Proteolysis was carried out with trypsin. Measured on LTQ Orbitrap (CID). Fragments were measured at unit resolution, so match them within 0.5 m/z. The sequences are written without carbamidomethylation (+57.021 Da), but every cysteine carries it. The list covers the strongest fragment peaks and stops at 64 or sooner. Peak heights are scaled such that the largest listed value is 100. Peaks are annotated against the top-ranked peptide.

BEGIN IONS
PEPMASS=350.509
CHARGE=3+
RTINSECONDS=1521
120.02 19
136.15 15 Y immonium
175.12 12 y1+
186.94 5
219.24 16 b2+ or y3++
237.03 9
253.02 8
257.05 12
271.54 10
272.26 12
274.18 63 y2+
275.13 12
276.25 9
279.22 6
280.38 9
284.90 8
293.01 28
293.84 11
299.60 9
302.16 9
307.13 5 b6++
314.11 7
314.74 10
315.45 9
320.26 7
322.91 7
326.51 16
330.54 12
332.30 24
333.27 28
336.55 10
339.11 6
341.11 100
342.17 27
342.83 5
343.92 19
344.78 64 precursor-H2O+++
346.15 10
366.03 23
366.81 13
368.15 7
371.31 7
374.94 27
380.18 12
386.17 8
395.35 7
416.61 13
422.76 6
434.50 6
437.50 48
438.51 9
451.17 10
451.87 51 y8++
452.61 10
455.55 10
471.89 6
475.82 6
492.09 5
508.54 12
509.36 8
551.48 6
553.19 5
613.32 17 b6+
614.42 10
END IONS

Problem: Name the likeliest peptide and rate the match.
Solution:
* FAHADAYVR - 0.99

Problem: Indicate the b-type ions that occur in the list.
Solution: b6.

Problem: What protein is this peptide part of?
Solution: Methyltransferase type 12 domain-containing protein (RL2758, Q1MFM7), residues 237 to 245.

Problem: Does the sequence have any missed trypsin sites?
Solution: No, none.

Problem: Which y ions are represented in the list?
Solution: y1, y2 and y8.